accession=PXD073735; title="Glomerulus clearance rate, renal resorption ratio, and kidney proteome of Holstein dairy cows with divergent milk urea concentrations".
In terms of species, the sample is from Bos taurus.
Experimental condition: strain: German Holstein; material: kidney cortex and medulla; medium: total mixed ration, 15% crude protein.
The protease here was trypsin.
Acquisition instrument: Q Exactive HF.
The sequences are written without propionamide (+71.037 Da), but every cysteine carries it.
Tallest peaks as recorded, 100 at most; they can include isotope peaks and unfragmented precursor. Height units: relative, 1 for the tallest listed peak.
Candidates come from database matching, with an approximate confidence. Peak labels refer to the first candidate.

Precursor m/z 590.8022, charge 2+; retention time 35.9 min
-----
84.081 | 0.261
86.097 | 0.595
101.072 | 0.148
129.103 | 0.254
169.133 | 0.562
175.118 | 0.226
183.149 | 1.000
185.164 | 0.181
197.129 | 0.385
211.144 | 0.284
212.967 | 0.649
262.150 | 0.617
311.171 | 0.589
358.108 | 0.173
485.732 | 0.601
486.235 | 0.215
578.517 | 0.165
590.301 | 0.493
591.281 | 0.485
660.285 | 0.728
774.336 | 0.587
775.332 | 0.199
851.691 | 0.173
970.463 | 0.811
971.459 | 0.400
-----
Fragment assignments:
ion	m/z
imm L/I	86.097
internal PV-CO	169.133
y1	175.118
a2	183.149
internal PV	197.129
b2	211.144
y2	262.150
internal PVN	311.171
y9++	485.732
y9++ iso1	486.235
y7	774.336
y9	970.463
y9 iso1	971.459
Proposed peptides:
- PLPVNPEGDSR | 0.99
PTMs: none
Calculated mass: 1179.5884 Da
Precursor error: +1.2 ppm
Explained intensity: 64%
Bonds covered: 4 of 10
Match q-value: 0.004
Stretches of unproven order: P1-L2, P3-V4, N5-D9